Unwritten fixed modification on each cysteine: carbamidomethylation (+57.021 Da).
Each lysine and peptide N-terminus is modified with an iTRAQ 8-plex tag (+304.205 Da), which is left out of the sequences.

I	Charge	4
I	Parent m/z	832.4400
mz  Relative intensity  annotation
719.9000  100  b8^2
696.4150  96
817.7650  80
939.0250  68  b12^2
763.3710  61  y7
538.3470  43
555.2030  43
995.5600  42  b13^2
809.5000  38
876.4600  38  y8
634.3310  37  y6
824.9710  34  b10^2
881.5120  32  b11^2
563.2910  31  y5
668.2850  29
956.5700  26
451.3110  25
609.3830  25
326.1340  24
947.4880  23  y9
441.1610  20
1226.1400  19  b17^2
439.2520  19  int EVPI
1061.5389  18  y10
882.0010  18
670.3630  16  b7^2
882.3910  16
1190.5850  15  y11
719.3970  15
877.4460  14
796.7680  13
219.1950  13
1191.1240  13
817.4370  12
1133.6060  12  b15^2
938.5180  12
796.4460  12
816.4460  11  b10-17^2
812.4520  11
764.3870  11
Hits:
- ATEGKDEVPILDLM(ox)ENAIEAGPAYR [99%]
PTMs: oxidation on M14; Molecular formula: C131[13C]14H236N36[15N]2O48S; Error: -0.5 ppm; Intensity explained: 49%; Bond coverage: 13 of 24; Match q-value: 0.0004; Organism: Phaeodactylum tricornutum; Measured neutral mass: 3325.731 Da; Order taken from the database: A1-E7, P9-I10, G21-R25

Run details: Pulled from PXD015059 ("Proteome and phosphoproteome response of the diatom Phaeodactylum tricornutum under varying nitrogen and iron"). Taxon: Phaeodactylum tricornutum. Sample conditions: material: cells. Enzyme: trypsin. The experiment used LTQ Orbitrap Velos as its mass spectrometer.